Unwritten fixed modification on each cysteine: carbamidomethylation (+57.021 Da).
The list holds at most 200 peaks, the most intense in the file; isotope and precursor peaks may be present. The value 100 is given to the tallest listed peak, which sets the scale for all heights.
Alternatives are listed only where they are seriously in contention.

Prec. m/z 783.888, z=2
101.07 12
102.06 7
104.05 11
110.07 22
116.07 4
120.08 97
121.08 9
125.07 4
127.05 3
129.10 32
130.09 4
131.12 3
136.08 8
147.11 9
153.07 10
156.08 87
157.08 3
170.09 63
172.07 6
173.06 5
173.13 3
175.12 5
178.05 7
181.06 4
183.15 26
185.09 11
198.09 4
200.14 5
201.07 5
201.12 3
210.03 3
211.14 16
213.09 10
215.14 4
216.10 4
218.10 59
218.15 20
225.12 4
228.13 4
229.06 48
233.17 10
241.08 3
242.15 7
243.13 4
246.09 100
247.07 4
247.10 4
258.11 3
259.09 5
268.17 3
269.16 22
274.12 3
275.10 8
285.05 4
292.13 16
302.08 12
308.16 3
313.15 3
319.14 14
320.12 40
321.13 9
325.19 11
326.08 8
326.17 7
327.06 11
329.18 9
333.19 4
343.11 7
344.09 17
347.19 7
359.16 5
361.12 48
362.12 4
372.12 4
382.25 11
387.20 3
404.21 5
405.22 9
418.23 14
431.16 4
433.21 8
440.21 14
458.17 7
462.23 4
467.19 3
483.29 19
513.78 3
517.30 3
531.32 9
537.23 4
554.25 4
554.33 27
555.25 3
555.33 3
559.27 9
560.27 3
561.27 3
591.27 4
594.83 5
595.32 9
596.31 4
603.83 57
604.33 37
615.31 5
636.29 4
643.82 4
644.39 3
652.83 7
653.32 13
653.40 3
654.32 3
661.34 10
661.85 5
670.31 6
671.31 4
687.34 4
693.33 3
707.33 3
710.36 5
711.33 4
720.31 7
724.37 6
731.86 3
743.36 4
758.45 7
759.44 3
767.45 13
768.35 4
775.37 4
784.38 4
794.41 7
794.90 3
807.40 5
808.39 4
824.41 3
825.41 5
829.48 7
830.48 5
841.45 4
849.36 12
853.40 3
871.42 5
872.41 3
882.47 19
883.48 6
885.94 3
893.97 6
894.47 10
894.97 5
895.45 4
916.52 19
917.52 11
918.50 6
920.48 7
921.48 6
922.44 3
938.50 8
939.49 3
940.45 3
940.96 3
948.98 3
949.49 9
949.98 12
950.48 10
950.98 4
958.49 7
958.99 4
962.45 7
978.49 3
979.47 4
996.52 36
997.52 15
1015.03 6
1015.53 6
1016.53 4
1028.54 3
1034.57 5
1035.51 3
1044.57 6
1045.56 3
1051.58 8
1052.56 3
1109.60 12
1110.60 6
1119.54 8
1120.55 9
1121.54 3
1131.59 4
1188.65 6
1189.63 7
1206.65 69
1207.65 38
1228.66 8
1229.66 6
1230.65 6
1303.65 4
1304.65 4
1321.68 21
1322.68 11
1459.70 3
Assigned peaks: y1 +H (156.08); y2 +L (269.16); y3 +L (382.25); y4 +T (483.29); y5 +A (554.33); y6 +V (653.40); y7 +N (767.45); y8 +D (882.47); y9 +N (996.52); y10 +L (1109.60); y11 +P (1206.65); y11 2+ (603.83); y12 +D (1321.68); y12 2+ (661.34); b2 +NM (246.09); b3 +D (361.12); b4 +P (458.17); y11-H2O (1188.65); y11-NH3 (1189.63); y11-H2O 2+ (594.83); y11-NH3 2+ (595.32); y12-NH3 2+ (652.83); b2-NH3 (229.06); b3-H2O (343.11); b3-NH3 (344.09); a2 (218.10); p-NH3 2+ (775.37); internal-PL-CO (183.15); internal-DP-CO (185.09); internal-LN-CO (200.14); internal-PL (211.14); internal-DP (213.09); internal-TL (215.14); internal-LN (228.13); internal-PLN (325.19); internal-DPLN (440.21); Imm-M (104.05); Imm-H (110.07); y1 isotope (157.08); b2 isotope (247.10); b3 isotope (362.12); y5 isotope (555.33); y11 2+ isotope (604.33); y12 2+ isotope (661.85); y8 isotope (883.48); y9 isotope (997.52); y10 isotope (1110.60); y11 isotope (1207.65); y12 isotope (1322.68)
Best candidate: NMDPLNDNVATLLH
Match probability: 99%
Mods: none
Molecular formula: C66H107N19O23S
Monoisotopic mass: 1565.7508 Da
Bonds covered: 12 of 13
Protein: Myosin-10 (MYH10, P35580)
Protein's organism: Homo sapiens

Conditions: Sample origin: Homo sapiens. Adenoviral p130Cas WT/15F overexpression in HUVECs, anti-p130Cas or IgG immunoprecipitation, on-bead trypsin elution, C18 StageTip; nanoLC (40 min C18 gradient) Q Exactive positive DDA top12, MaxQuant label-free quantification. Fragmentation was carried out by HCD.